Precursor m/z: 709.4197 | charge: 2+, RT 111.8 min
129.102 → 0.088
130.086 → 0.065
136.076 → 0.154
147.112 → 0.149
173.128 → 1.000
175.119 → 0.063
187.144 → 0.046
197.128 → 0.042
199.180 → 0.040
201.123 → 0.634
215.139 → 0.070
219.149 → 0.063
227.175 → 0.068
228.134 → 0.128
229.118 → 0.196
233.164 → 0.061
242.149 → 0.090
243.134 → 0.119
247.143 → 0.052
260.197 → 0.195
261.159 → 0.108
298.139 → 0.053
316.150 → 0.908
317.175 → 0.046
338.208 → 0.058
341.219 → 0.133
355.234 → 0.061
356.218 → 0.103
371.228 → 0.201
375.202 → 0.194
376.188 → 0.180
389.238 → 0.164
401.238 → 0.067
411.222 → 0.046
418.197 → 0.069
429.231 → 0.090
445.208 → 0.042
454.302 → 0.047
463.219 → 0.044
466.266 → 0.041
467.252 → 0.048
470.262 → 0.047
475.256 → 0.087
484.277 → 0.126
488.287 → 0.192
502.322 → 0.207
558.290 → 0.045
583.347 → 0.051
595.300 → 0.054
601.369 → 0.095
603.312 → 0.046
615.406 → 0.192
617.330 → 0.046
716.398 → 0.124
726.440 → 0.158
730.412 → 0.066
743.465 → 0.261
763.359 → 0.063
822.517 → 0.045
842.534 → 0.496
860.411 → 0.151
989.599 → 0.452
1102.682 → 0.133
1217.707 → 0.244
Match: SLDLFVQLIEIK [99%]
Molecular formula: C67H112N14O19; Monoisotopic mass: 1416.8228 Da; Mass error: +1.4 ppm; Backbone bonds with an ion: 10 of 11; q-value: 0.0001; Source protein: Uncharacterized protein (g.25620, A0A1B6G1U0); Neutral mass: 1416.825 Da; Order not shown by the fragments: S1-L2
Ion assignments:
- 129.102: y1-H2O
- 130.086: y1-NH3
- 147.112: y1
- 173.128: a2
- 199.180: int LI-CO
- 201.123: b2
- 215.139: int IE-CO
- 219.149: int FV-CO
- 227.175: int LI
- 228.134: int VQ
- 229.118: int LD
- 233.164: int LF-CO
- 242.149: int QL
- 243.134: int IE
- 247.143: int FV
- 260.197: y2
- 261.159: int LF
- 298.139: b3-H2O
- 316.150: b3
- 338.208: int LIE-H2O
- 341.219: int VQL
- 355.234: int QLI
- 356.218: int LIE
- 371.228: y3-H2O
- 375.202: int FVQ
- 376.188: int DLF
- 389.238: y3
- 401.238: a4
- 411.222: b4-H2O
- 429.231: b4
- 454.302: int VQLI
- 475.256: int DLFV
- 484.277: int QLIE
- 488.287: int LFVQ
- 502.322: y4
- 558.290: b5-H2O
- 615.406: y5
- 726.440: y6-NH3
- 743.465: y6
- 842.534: y7
- 989.599: y8
- 1102.682: y9
- 1217.707: y10

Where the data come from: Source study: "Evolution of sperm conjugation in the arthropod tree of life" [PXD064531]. Experimental condition: organism: Cuerna striata; material: spermatostyles (pooled from several males); extract: SDS-PAGE gel slice, in-gel tryptic digest; fraction: gel slice 3. Digestion was done with trypsin. Spectra were acquired on Orbitrap Fusion Lumos.